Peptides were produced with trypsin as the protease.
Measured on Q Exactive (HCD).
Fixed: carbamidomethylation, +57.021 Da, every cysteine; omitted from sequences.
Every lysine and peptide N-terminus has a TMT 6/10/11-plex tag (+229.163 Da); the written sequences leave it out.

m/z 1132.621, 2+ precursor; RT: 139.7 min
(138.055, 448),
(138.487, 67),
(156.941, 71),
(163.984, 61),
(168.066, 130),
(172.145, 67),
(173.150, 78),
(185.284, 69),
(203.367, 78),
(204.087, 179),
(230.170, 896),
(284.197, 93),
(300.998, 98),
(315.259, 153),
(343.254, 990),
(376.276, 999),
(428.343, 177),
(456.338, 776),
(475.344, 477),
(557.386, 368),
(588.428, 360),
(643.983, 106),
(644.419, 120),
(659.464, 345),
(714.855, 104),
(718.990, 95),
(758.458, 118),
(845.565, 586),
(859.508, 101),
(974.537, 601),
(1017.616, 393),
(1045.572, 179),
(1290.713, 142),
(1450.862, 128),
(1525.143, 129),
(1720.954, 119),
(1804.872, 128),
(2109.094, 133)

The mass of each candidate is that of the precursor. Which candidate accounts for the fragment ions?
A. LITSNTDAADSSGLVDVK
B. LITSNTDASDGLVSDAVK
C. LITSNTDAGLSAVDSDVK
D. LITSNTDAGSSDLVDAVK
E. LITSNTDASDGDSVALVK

Which one? E, LITSNTDASDGDSVALVK. Matching b and y ions: 11 for A, 12 for B, 11 for C, 11 for D and 15 for E.

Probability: 99%
Fragment matches: 376.276 [y1 +K], 475.344 [y2 +V], 588.428 [y3 +L], 659.464 [y4 +A], 845.565 [y6 +SV], 1017.616 [y8 +GD], 1290.713 [y11 +ASD], 343.254 [b1 +L], 456.338 [b2 +I], 557.386 [b3 +T], 644.419 [b4 +S], 758.458 [b5 +N], 859.508 [b6 +T], 974.537 [b7 +D], 1045.572 [b8 +A], 315.259 [a1], 428.343 [a2], 284.197 [int VAL], 230.170 [intact tag]